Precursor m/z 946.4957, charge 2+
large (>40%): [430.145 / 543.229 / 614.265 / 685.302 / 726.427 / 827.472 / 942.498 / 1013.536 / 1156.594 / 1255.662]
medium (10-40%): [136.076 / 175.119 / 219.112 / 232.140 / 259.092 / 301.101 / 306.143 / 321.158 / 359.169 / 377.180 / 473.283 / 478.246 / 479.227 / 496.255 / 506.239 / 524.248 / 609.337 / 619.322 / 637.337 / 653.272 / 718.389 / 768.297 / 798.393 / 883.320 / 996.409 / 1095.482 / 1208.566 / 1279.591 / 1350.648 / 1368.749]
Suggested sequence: AFTGFIVE(+14.02)ADTPGVQIGR
Estimated confidence: 90%
Alternative assignments: none found
PTMs: methylation on E8; Elemental formula: C86H134N22O26; Calculated monoisotopic mass: 1890.9840 Da; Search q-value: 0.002; From protein: Medium-chain specific acyl-CoA dehydrogenase, mitochondrial (ACADM, Q3SZB4); Residues: 218-235; Protein's organism: Bos taurus; Stretches of unproven order: A1-F2, T3-G4, P12-V14, Q15-I16
Interpreted peaks: 175.119 = y1, 232.140 = y2, 473.283 = y4, 726.427 = y7, 827.472 = y8, 942.498 = y9, 1013.536 = y10, 1156.594 = y11, 1255.662 = y12, 1368.749 = y13, 219.112 = b2, 377.180 = b4, 524.248 = b5, 637.337 = b6, 359.169 = b4-H2O, 506.239 = b5-H2O, 619.322 = b6-H2O, 718.389 = b7-H2O, 496.255 = a5, 609.337 = a6, 306.143 = int. FTG

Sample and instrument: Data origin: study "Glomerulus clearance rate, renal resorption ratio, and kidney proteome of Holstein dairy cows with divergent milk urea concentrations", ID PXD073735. The specimen is from Bos taurus. Experimental condition: strain: German Holstein; material: kidney cortex and medulla; medium: total mixed ration, 15% crude protein. The proteins were cleaved with trypsin. These spectra were measured on Q Exactive HF.